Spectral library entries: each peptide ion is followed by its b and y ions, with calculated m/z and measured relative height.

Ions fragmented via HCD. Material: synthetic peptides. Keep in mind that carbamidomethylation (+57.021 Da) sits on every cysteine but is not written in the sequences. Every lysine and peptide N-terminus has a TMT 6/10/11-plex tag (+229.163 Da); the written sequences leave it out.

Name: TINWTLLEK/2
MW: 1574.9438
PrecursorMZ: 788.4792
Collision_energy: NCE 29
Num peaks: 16
331.218 44 b1+
376.276 100 y1+
444.302 54 b2+
505.318 46 y2+
558.345 50 b3+
618.402 52 y3+
731.486 50 y4+
744.424 42 b4+
832.534 80 y5+
845.472 43 b5+
958.556 44 b6+
1018.613 44 y6+
1071.640 49 b7+
1132.656 83 y7+
1200.683 70 b8+
1245.740 43 y8+

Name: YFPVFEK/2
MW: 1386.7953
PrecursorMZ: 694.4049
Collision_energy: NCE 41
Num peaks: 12
376.276 56 y1+
393.234 100 b1+
505.318 23 y2+
540.302 51 b2+
637.355 8 b3+
652.387 42 y3+
736.423 12 b4+
751.455 12 y4+
848.508 50 y5+
883.492 5 b5+
995.576 16 y6+
1012.534 3 b6+

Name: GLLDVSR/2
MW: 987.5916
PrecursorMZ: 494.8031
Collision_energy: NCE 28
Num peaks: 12
175.119 25 y1+
262.151 2 y2+
287.192 2 b1+
361.219 100 y3+
400.276 5 b2+
476.246 2 y4+
513.360 5 b3+
589.330 2 y5+
628.387 81 b4+
702.414 1 y6+
727.455 10 b5+
814.487 9 b6+

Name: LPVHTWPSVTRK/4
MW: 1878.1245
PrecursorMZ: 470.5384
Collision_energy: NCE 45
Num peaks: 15
338.721 6 b4++
343.254 100 b1+
366.750 3 y4++
376.276 31 y1+
389.245 4 b5++
410.266 3 y5++
440.307 35 b2+
458.793 29 y6++
539.375 65 b3+
551.832 8 y7++
602.356 4 y8++
633.424 1 y3+
676.434 3 b4+
819.525 3 y5+
916.578 13 y6+

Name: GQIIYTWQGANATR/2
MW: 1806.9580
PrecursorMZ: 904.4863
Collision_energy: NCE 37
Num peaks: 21
175.119 41 y1+
276.167 7 y2+
287.192 37 b1+
347.204 7 y3+
415.250 100 b2+
461.247 5 y4+
528.334 79 b3+
532.284 4 y5+
589.305 15 y6+
641.418 60 b4+
717.364 11 y7+
804.482 37 b5+
903.443 17 y8+
1004.491 21 y9+
1091.609 6 b7+
1167.554 37 y10+
1276.689 4 b9+
1280.638 30 y11+
1347.726 2 b10+
1393.722 13 y12+
1521.781 5 y13+

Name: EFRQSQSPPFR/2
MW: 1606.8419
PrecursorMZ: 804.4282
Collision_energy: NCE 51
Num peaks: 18
175.119 72 y1+
322.187 5 y2+
359.213 100 b1+
366.195 4 y6++
419.240 9 y3+
439.240 3 b5++
503.269 5 b6++
506.281 29 b2+
516.293 25 y4+
595.312 1 b8++
603.325 7 y5+
662.382 21 b3+
731.383 3 y6+
818.416 5 y7+
877.473 12 b5+
946.474 4 y8+
1005.531 3 b6+
1092.564 1 b7+

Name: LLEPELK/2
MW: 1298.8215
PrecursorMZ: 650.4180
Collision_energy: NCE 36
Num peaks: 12
343.254 57 b1+
358.231 3 y4++
376.276 44 y1+
456.338 34 b2+
489.360 26 y2+
585.381 87 b3+
618.402 7 y3+
715.455 100 y4+
811.476 12 b5+
844.498 17 y5+
924.560 6 b6+
957.582 20 y6+